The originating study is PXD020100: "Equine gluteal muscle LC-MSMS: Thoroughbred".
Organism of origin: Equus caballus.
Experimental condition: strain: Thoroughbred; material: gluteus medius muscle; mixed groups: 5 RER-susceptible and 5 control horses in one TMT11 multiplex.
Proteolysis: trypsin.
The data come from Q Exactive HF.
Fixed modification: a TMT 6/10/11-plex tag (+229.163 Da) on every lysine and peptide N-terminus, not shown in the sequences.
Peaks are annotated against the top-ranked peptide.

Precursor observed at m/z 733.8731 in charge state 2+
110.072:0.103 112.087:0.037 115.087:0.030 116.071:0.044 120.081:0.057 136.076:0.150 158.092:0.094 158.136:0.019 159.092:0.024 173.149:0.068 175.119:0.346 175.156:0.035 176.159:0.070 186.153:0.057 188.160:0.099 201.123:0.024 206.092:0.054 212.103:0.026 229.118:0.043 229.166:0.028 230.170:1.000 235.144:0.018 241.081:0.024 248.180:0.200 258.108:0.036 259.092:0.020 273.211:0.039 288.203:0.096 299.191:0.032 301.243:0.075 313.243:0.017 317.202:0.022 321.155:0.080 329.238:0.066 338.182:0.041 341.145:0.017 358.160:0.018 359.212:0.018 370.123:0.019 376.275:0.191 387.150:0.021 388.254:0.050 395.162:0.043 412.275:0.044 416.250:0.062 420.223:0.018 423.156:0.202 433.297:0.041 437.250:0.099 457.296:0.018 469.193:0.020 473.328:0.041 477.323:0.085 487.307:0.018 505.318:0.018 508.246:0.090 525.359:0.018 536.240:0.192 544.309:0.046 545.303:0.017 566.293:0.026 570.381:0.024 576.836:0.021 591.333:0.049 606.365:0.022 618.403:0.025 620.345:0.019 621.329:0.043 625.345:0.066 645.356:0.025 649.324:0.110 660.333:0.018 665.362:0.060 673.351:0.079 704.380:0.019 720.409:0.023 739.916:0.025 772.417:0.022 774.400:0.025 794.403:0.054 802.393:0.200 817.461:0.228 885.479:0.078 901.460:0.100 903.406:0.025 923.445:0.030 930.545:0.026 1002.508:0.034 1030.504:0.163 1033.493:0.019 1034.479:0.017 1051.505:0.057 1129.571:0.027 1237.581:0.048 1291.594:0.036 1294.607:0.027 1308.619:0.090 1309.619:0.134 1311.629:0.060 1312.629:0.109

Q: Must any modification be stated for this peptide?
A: Modifications to report: none.

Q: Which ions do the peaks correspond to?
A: y1 +R (175.119), y2 +Y (338.182), y3 +V (437.250), y4 +E (566.293), y5 +V (665.362), y6 +E (794.403), y7 +E (923.445), y8 +Q (1051.505), b1 +W (416.250), b2 +Q (544.309), b3 +E (673.351), b4 +E (802.393), b5 +V (901.460), b6 +E (1030.504), b7 +V (1129.571), y1-NH3 (158.092), y2-NH3 (321.155), y3-NH3 (420.223), y8-H2O (1033.493), y8-NH3 (1034.479), a1 (388.254), a3 (645.356), a4 (774.400), a6 (1002.508), internal EEV (358.160), internal QEE (387.150), imm. R-NH3 (112.087), imm. Y (136.076), imm. W (159.092), tag ion (230.170)

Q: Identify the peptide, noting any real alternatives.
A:
#1 WQEEVEVYR: 99%